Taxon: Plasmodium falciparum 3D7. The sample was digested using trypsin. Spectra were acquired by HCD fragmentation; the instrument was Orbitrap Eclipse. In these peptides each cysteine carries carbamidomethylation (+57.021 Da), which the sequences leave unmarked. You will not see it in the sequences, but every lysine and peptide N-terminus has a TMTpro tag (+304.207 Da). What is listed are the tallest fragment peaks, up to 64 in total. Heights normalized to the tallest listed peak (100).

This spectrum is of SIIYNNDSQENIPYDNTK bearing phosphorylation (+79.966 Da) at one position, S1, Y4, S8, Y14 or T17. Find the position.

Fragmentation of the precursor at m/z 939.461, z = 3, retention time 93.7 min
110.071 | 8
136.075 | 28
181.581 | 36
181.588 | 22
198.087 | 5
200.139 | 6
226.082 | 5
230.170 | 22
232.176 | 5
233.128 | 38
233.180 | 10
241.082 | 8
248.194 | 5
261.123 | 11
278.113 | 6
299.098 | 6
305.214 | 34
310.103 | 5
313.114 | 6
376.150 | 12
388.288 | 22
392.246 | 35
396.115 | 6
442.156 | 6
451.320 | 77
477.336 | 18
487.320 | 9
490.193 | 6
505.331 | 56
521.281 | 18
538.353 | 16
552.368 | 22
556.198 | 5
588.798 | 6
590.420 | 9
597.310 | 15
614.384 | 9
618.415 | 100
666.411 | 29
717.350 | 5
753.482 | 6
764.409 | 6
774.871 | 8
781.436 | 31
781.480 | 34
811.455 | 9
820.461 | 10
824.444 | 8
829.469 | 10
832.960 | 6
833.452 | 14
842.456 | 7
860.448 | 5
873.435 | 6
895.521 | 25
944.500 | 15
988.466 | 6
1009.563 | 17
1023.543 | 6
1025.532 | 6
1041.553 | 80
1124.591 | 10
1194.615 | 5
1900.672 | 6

The site is S8, that is, SIIYNNDS[Phospho]QENIPYDNTK. Placement on S8 fits b4 at 781.480, b5 at 895.521 and b6 at 1009.563; placement on Y4 does not. Fits S8, not Y14: y6²⁺ at 521.281, y5 at 944.500 and y6 at 1041.553. Judged by b1 at 392.246, b2 at 505.331 and b3 at 618.415, the fit is to S8 and not to S1.

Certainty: 0.99
Ions assigned:
- 618.415: b3
- 1041.553: y6
- 451.320: y1
- 505.331: b2
- 233.128: int. PY-CO
- 392.246: b1
- 305.214: whole tag
- 781.480: b4
- 781.436: y4
- 666.411: y3
- 136.075: Y immonium
- 895.521: b5
- 552.368: y2
- 521.281: y6²⁺
- 477.336: a2
- 1009.563: b6
- 944.500: y5
- 376.150: int. PYD
- 261.123: int. PY
- 1124.591: b7
- 590.420: a3
- 487.320: b2-H2O
- 1023.543: y6-H2O
- 764.409: y4-NH3
- 753.482: a4
- 278.113: int. YN
- 490.193: int. PYDN